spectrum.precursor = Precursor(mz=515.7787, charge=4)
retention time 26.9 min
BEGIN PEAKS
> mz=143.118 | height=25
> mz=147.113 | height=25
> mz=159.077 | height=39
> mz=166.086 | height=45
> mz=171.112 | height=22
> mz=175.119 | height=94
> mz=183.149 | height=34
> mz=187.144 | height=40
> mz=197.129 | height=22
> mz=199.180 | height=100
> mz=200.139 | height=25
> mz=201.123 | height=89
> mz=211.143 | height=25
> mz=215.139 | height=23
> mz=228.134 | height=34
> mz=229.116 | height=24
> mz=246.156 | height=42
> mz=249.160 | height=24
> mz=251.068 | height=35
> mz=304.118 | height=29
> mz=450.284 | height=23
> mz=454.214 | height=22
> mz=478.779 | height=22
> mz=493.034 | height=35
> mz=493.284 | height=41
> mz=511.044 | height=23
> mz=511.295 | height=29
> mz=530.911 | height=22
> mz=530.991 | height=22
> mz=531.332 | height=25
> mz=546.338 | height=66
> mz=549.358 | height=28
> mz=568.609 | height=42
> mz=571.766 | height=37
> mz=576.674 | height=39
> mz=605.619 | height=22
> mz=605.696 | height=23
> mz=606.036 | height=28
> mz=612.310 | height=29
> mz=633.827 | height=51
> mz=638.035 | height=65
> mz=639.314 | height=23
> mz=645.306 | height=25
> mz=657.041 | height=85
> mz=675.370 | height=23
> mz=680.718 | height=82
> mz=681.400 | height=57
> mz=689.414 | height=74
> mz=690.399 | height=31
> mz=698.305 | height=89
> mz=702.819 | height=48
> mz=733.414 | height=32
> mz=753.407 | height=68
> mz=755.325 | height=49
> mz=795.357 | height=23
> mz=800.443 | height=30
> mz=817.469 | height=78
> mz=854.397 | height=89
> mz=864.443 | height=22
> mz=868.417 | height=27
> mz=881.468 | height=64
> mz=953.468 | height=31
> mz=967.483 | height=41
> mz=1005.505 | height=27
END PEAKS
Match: ILGSGLHSSEVVQGM(ox)VFKR, probability 0.90
PTMs: oxidation on M15; Elemental formula: C90H150N26O27S; Error: -1.3 ppm; Intensity explained: 21%; Bond coverage: 5 of 18; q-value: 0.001
Fragment assignments:
BEGIN PEAKS
> mz=143.118 | height=25 | label=?
> mz=147.113 | height=25 | label=?
> mz=159.077 | height=39 | label=?
> mz=166.086 | height=45 | label=?
> mz=171.112 | height=22 | label=?
> mz=175.119 | height=94 | label=y1
> mz=183.149 | height=34 | label=?
> mz=187.144 | height=40 | label=?
> mz=197.129 | height=22 | label=?
> mz=199.180 | height=100 | label=a2
> mz=200.139 | height=25 | label=?
> mz=201.123 | height=89 | label=?
> mz=211.143 | height=25 | label=?
> mz=215.139 | height=23 | label=?
> mz=228.134 | height=34 | label=?
> mz=229.116 | height=24 | label=?
> mz=246.156 | height=42 | label=?
> mz=249.160 | height=24 | label=?
> mz=251.068 | height=35 | label=?
> mz=304.118 | height=29 | label=?
> mz=450.284 | height=23 | label=y3
> mz=454.214 | height=22 | label=?
> mz=478.779 | height=22 | label=?
> mz=493.034 | height=35 | label=?
> mz=493.284 | height=41 | label=?
> mz=511.044 | height=23 | label=?
> mz=511.295 | height=29 | label=?
> mz=530.911 | height=22 | label=?
> mz=530.991 | height=22 | label=?
> mz=531.332 | height=25 | label=?
> mz=546.338 | height=66 | label=?
> mz=549.358 | height=28 | label=y4
> mz=568.609 | height=42 | label=?
> mz=571.766 | height=37 | label=?
> mz=576.674 | height=39 | label=?
> mz=605.619 | height=22 | label=?
> mz=605.696 | height=23 | label=?
> mz=606.036 | height=28 | label=?
> mz=612.310 | height=29 | label=?
> mz=633.827 | height=51 | label=?
> mz=638.035 | height=65 | label=?
> mz=639.314 | height=23 | label=?
> mz=645.306 | height=25 | label=?
> mz=657.041 | height=85 | label=?
> mz=675.370 | height=23 | label=?
> mz=680.718 | height=82 | label=?
> mz=681.400 | height=57 | label=?
> mz=689.414 | height=74 | label=y6-CH4SO
> mz=690.399 | height=31 | label=?
> mz=698.305 | height=89 | label=?
> mz=702.819 | height=48 | label=?
> mz=733.414 | height=32 | label=?
> mz=753.407 | height=68 | label=y6
> mz=755.325 | height=49 | label=?
> mz=795.357 | height=23 | label=?
> mz=800.443 | height=30 | label=?
> mz=817.469 | height=78 | label=y7-CH4SO
> mz=854.397 | height=89 | label=?
> mz=864.443 | height=22 | label=y7-NH3
> mz=868.417 | height=27 | label=?
> mz=881.468 | height=64 | label=y7
> mz=953.468 | height=31 | label=?
> mz=967.483 | height=41 | label=?
> mz=1005.505 | height=27 | label=?
END PEAKS

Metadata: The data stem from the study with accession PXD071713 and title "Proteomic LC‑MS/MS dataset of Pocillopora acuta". The origin of the sample is Pocillopora acuta. Conditions of this sample: material: whole larvae (pool of 10); time: planula larva. The protease here was trypsin. MS2 spectra: HCD, acquired on Q Exactive HF.